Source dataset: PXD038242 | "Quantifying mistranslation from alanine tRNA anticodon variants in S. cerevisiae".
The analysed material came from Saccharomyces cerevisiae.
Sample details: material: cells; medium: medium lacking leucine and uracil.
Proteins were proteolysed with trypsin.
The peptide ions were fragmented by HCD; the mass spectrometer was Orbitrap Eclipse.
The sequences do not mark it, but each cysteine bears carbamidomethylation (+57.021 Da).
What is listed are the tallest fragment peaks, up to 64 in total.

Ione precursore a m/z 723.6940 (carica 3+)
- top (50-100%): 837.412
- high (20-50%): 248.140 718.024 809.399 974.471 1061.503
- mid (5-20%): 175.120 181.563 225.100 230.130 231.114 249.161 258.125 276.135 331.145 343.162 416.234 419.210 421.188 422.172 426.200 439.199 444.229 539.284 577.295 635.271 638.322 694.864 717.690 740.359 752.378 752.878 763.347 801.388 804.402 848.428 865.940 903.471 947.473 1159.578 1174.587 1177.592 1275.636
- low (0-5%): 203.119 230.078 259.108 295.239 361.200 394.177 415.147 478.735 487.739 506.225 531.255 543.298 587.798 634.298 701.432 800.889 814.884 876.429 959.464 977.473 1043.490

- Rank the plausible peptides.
  * QFYINDLTISHPYATTER	0.99

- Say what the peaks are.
  y1 (175.120), internal SH (225.100), internal ND (230.078), a2 (248.140), b2-H2O (258.125), b2-NH3 (259.108), b2 (276.135), internal IND (343.162), y7++ (419.210), b3-H2O (421.188), b3-NH3 (422.172), b3 (439.199), y8-H2O++ (478.735), y8++ (487.739), internal YIND (506.225), y9++ (531.255), y5 (577.295), y10++ (587.798), y11++ (638.322), y12++ (694.864), prec-H2O+++ (717.690), prec-NH3+++ (718.024), y6 (740.359), y13++ (752.378), y13++ isotope (752.878), b6-H2O (763.347), y14-NH3++ (800.889), y14-NH3++ isotope (801.388), y14++ (809.399), y7 (837.412), y15++ (865.940), b7-H2O (876.429), y16++ (947.473), y8 (974.471), b8-H2O (977.473), y9-H2O (1043.490), y9 (1061.503), y10 (1174.587), b10-H2O (1177.592), y11 (1275.636)

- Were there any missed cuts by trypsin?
  There are none.

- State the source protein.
  Diacylglycerol pyrophosphate phosphatase 1 (DPP1, Q05521), residues 44 to 61.

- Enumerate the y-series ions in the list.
  y1, y5, y6, y7, y8, y9, y10, y11, y12, y13, y14, y15 and y16.